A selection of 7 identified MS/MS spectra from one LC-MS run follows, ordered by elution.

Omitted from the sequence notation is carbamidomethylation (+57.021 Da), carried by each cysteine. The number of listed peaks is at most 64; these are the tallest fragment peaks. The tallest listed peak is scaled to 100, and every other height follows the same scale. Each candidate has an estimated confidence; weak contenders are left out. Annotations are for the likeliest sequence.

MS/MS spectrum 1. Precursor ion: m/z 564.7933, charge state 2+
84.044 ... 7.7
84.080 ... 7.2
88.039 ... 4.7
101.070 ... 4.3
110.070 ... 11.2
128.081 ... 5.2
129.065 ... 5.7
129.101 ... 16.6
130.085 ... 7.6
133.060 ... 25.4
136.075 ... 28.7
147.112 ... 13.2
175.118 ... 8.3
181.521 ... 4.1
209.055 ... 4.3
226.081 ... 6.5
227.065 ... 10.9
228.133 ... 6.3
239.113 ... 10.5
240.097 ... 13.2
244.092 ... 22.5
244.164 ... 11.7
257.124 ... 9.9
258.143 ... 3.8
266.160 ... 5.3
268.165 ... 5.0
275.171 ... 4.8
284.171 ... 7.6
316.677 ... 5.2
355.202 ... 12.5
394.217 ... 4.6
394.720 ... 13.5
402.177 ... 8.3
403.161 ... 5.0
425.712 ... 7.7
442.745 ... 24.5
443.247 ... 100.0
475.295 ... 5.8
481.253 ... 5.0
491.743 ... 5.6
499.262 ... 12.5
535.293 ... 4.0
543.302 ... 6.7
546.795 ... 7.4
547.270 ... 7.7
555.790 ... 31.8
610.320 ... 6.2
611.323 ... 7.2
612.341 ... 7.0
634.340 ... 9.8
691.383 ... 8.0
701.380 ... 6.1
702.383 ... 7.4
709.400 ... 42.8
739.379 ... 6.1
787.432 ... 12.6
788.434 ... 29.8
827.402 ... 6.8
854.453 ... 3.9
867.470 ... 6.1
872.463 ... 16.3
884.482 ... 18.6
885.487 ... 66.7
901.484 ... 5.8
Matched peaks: 147.112 (y1+ +K), 284.171 (y2+ +H), 499.262 (y4+ +SQ), 612.341 (y5+ +L), 709.400 (y6+ +P), 355.202 (y6++), 872.463 (y7+ +Y), 257.124 (b2+ +QQ), 491.743 (b8++), 129.101 (y1-H2O+), 130.085 (y1-NH3+), 266.160 (y2-H2O+), 394.217 (y3-H2O+), 481.253 (y4-H2O+), 691.383 (y6-H2O+), 854.453 (y7-H2O+), 239.113 (b2-H2O+), 240.097 (b2-NH3+), 402.177 (b3-H2O+), 403.161 (b3-NH3+), 827.402 (b7-H2O+), 101.070 (a1+), 555.790 (prec-H2O++), 84.044 (immonium Q-NH3), 84.080 (immonium K-NH3), 110.070 (immonium H), 136.075 (immonium Y)
Top candidate: QQYPLSQHK (99%)

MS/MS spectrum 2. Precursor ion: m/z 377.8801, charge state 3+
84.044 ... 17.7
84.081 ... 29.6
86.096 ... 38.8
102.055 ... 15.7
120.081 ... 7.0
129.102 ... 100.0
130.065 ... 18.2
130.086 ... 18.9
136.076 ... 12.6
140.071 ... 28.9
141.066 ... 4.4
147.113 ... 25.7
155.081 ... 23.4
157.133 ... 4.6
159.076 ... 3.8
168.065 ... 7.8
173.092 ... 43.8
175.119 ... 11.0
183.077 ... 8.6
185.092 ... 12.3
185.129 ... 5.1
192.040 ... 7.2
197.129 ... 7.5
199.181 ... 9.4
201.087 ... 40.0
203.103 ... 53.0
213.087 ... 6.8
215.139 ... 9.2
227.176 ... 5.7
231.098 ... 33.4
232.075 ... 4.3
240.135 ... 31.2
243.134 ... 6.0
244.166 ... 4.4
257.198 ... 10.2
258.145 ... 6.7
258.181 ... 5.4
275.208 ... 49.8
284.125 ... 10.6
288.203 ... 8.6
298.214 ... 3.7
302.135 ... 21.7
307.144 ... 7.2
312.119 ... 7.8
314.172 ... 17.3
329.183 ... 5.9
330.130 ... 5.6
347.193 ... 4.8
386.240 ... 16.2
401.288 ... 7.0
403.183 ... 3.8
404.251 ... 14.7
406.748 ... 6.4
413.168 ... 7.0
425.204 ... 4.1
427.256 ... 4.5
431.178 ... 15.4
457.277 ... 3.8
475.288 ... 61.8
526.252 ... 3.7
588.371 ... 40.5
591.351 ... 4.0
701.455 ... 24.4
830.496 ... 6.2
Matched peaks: 147.113 (y1+ +K), 275.208 (y2+ +K), 404.251 (y3+ +E), 475.288 (y4+ +A), 588.371 (y5+ +L), 701.455 (y6+ +L), 830.496 (y7+ +E), 231.098 (b2+ +TE), 302.135 (b3+ +A), 431.178 (b4+ +E), 129.102 (y1-H2O+), 130.086 (y1-NH3+), 257.198 (y2-H2O+), 258.181 (y2-NH3+), 386.240 (y3-H2O+), 457.277 (y4-H2O+), 406.748 (y7-H2O++), 213.087 (b2-H2O+), 284.125 (b3-H2O+), 413.168 (b4-H2O+), 526.252 (b5-H2O+), 203.103 (a2+), 403.183 (a4+), 157.133 (int. LA-CO), 173.092 (int. EA-CO), 183.077 (int. EA-H2O), 185.129 (int. LA), 199.181 (int. LL-CO), 201.087 (int. EA), 215.139 (int. EL-CO), 227.176 (int. LL), 240.135 (int. EK-H2O), 243.134 (int. EL), 258.145 (int. EK), 298.214 (int. LLA), 312.119 (int. EAE-H2O), 314.172 (int. AEL), 329.183 (int. AEK), 330.130 (int. EAE), 427.256 (int. AELL), 84.044 (immonium E-H2O), 84.081 (immonium K-NH3), 86.096 (immonium L/I), 102.055 (immonium E)
Top candidate: TEAELLAEKK (99%)

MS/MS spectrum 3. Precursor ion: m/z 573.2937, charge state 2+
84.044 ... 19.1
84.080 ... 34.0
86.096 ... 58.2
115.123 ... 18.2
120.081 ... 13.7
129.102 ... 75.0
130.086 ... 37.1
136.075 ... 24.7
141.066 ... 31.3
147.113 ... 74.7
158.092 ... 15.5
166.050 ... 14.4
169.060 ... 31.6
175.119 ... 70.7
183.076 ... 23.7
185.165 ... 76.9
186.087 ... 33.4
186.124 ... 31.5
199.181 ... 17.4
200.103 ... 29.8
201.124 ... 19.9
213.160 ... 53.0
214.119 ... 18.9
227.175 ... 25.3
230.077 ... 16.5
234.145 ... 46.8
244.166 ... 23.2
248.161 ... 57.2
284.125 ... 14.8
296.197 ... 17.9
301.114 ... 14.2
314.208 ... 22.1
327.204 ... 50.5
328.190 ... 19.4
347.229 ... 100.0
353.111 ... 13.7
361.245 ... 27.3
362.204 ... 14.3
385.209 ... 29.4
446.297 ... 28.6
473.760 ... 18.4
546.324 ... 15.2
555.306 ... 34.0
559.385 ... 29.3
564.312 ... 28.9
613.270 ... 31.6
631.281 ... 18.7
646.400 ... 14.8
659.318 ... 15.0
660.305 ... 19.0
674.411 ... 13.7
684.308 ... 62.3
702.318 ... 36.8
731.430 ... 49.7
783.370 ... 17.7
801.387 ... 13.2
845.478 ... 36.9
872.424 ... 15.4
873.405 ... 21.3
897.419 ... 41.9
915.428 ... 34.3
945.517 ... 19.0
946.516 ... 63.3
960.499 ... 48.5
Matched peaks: 147.113 (y1+ +K), 248.161 (y2+ +T), 347.229 (y3+ +V), 446.297 (y4+ +V), 559.385 (y5+ +L), 674.411 (y6+ +D), 731.430 (y7+ +G), 845.478 (y8+ +N), 960.499 (y9+ +D), 186.087 (b2+ +AN), 301.114 (b3+ +D), 129.102 (y1-H2O+), 130.086 (y1-NH3+), 169.060 (b2-NH3+), 158.092 (a2+), 385.209 (int. GDLV), 84.080 (immonium K-NH3), 86.096 (immonium L/I)
Top candidate: ANDNGDLVVTK (99%)

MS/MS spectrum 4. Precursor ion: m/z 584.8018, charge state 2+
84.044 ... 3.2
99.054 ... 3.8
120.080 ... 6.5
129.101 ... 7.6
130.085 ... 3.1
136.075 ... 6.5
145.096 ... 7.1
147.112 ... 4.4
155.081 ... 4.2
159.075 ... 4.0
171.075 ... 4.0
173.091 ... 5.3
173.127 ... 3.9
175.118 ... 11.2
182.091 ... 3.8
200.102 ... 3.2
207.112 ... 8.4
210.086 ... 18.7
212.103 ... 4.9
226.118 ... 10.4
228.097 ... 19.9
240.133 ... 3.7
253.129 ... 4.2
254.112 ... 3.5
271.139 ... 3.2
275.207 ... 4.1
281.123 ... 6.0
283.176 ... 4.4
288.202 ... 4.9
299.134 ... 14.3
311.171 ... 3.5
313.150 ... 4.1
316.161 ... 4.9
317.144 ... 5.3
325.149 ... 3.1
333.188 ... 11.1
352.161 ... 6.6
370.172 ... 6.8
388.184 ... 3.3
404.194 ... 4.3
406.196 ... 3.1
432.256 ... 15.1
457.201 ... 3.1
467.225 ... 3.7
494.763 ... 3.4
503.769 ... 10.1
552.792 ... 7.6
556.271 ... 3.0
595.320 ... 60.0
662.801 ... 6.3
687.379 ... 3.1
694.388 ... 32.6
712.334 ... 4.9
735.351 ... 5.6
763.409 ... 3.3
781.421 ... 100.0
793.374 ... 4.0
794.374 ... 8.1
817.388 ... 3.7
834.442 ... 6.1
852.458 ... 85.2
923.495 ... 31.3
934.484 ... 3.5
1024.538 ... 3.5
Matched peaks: 175.118 (y1+ +R), 333.188 (y3+ +SA), 432.256 (y4+ +V), 595.320 (y5+ +Y), 694.388 (y6+ +V), 781.421 (y7+ +S), 852.458 (y8+ +A), 923.495 (y9+ +A), 1024.538 (y10+ +T), 317.144 (b4+), 388.184 (b5+ +A), 316.161 (y3-NH3+), 763.409 (y7-H2O+), 834.442 (y8-H2O+), 503.769 (y10-H2O++), 228.097 (b3-H2O+), 299.134 (b4-H2O+), 370.172 (b5-H2O+), 457.201 (b6-H2O+), 556.271 (b7-H2O+), 145.096 (int. TA-CO), 155.081 (int. TA-H2O), 159.075 (int. AS), 173.091 (int. TA), 136.075 (immonium Y)
Top candidate: GSTAASVYVSAR (99%)

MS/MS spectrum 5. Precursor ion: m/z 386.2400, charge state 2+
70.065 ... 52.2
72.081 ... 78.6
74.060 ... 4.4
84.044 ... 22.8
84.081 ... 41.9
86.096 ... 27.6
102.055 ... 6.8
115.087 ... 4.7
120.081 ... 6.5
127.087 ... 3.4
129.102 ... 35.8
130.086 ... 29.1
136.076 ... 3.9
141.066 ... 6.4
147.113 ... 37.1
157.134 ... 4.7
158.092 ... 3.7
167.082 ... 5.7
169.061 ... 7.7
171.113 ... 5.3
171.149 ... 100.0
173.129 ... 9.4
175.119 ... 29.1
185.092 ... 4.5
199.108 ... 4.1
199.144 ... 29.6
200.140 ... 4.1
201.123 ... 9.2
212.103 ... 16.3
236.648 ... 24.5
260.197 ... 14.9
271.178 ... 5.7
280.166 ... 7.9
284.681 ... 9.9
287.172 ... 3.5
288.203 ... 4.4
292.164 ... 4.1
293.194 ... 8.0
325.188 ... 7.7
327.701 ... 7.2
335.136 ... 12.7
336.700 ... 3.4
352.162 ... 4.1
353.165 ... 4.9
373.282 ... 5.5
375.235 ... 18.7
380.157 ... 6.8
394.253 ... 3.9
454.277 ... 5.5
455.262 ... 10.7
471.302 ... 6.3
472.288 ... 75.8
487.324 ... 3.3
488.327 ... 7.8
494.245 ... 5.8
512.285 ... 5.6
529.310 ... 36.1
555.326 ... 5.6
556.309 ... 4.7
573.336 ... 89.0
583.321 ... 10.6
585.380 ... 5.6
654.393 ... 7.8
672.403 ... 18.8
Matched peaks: 175.119 (y1+ +R), 288.203 (y2+ +L), 375.235 (y3+ +S), 472.288 (y4+ +P), 236.648 (y4++), 573.336 (y5+ +T), 287.172 (y5++), 672.403 (y6+ +V), 199.144 (b2+ +VV), 158.092 (y1-NH3+), 271.178 (y2-NH3+), 454.277 (y4-H2O+), 455.262 (y4-NH3+), 555.326 (y5-H2O+), 556.309 (y5-NH3+), 654.393 (y6-H2O+), 327.701 (y6-H2O++), 171.149 (a2+), 167.082 (int. PS-H2O), 171.113 (int. TP-CO), 173.129 (int. VT-CO), 185.092 (int. PS), 199.108 (int. TP), 201.123 (int. VT), 70.065 (immonium P), 72.081 (immonium V), 74.060 (immonium T), 86.096 (immonium L/I)
Top candidate: VVTPSLR (99%)

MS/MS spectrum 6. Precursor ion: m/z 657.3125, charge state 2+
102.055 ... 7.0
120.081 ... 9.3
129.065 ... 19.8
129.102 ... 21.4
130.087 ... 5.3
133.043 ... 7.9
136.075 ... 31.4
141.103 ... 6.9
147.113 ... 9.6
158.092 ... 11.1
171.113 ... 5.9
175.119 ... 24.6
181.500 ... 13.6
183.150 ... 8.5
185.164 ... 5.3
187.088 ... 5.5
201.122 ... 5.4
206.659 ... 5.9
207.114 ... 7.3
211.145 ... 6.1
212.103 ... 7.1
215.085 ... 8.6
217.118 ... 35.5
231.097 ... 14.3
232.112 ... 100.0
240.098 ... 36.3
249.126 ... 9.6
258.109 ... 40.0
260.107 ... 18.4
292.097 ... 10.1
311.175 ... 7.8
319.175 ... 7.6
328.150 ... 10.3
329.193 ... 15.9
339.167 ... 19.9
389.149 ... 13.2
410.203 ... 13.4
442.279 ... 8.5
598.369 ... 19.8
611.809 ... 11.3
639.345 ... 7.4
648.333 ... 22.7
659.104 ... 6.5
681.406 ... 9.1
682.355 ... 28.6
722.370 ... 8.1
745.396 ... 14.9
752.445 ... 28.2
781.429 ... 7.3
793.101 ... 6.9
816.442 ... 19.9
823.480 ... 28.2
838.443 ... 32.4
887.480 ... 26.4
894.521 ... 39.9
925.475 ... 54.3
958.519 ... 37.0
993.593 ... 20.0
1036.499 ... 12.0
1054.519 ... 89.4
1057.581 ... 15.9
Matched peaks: 175.119 (y1+ +R), 319.175 (y3+ +GS), 682.355 (y6+ +SYL), 781.429 (y7+ +V), 838.443 (y8+ +G), 925.475 (y9+ +S), 1054.519 (y10+ +E), 260.107 (b2+ +CV), 389.149 (b3+ +E), 158.092 (y1-NH3+), 1036.499 (y10-H2O+), 133.043 (a1+), 232.112 (a2+), 102.055 (immonium E), 136.075 (immonium Y)
Top candidate: CVESGVSYLGSR (99%)
Looks chimeric with: EQVAAAM(ox)GVLGPR (2+, m/z 657.85): 258.109 (b2+), 329.193 (y3+), 442.279 (y4+), 598.369 (y6+), 816.442 (y8+), 887.480 (y9+), 958.519 (y10+), 1057.581 (y11+)

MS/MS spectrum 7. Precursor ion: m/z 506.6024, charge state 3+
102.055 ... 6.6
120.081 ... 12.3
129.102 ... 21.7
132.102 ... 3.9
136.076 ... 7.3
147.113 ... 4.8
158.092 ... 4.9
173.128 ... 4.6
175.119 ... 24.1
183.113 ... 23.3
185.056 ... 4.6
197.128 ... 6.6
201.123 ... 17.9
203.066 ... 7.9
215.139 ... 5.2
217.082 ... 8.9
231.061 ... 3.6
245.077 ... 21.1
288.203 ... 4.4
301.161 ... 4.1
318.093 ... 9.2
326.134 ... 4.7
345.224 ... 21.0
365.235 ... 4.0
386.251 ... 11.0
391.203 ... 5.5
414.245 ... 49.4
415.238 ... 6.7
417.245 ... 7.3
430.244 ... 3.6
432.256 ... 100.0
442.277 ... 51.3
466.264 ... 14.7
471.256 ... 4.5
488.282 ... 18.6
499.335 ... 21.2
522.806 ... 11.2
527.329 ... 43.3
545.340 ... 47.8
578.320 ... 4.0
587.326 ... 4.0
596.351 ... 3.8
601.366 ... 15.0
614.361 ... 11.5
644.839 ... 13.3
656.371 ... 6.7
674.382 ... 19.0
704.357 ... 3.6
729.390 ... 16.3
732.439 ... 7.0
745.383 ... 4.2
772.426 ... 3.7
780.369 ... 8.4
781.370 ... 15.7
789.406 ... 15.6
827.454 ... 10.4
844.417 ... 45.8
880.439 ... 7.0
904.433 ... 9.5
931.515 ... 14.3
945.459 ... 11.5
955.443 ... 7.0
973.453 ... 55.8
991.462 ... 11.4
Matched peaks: 175.119 (y1+ +R), 288.203 (y2+ +L), 345.224 (y3+ +G), 432.256 (y4+ +S), 545.340 (y5+ +I), 674.382 (y6+ +E), 789.406 (y7+ +D), 904.433 (y8+ +D), 991.462 (y9+ +S), 301.161 (b3+ +RSG), 414.245 (b4+ +L), 527.329 (b5+ +I), 614.361 (b6+ +S), 729.390 (b7+ +D), 844.417 (b8+ +D), 973.453 (b9+ +E), 158.092 (y1-NH3+), 656.371 (y6-H2O+), 596.351 (b6-H2O+), 955.443 (b9-H2O+), 386.251 (a4+), 499.335 (a5+), 945.459 (a9+), 173.128 (int. IS-CO), 183.113 (int. IS-H2O), 185.056 (int. SD-H2O), 201.123 (int. IS), 203.066 (int. SD), 217.082 (int. DE-CO), 231.061 (int. DD), 245.077 (int. DE), 318.093 (int. SDD), 102.055 (immonium E)
Top candidate: RSGLISDDEISGLR (99%)

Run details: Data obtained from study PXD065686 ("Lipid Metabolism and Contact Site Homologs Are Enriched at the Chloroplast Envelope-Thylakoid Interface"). The sample originates from Lathyrus oleraceus. The enzyme used for digestion was trypsin. Instrument used: Orbitrap Eclipse.